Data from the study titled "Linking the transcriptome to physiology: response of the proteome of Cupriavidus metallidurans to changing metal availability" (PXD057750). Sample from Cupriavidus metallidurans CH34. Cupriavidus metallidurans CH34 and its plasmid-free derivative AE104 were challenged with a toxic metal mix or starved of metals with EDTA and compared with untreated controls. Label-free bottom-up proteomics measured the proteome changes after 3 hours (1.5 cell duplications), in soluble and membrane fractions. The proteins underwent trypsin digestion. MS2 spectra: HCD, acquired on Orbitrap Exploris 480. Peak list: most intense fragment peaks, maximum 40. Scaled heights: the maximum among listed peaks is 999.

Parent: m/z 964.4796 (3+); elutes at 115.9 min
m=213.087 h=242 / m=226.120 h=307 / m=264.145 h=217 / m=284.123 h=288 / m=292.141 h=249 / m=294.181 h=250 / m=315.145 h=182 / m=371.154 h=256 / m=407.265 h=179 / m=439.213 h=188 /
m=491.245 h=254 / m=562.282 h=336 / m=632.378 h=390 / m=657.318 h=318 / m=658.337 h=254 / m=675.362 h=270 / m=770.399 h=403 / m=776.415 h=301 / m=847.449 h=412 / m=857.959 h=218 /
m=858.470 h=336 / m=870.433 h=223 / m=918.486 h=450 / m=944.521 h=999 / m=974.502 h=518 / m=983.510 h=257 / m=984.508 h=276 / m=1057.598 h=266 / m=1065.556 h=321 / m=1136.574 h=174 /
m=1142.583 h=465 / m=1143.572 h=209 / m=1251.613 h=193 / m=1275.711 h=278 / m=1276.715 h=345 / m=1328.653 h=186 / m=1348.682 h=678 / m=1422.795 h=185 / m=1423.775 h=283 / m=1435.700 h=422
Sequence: AKLEFQGAEPAWQSPDAFAATIASEQK (prob. 99%)
Modifications: none | Chemical formula: C130H195N33O42 | Monoisotopic mass: 2890.4137 Da | Error: +1.1 ppm | Matched intensity: 49% | Backbone bonds with an ion: 14 of 26 | Protein: Extra-cytoplasmatic solute receptor (bug, Q1LFC4) | Location: 313-339 | Protein's organism: Cupriavidus metallidurans
Annotated peaks: PD internal 213.087; PDA internal 284.123; WQ internal 315.145; SPDA internal 371.154; y4 491.245; y5 562.282; y6-NH3 658.337; y6 675.362; y7 776.415; y8 847.449; y9 918.486; b9 974.502; y10 1065.556; y11 1136.574; b11 1142.583; y12 1251.613; b12 1328.653; y13 1348.682; y14 1435.700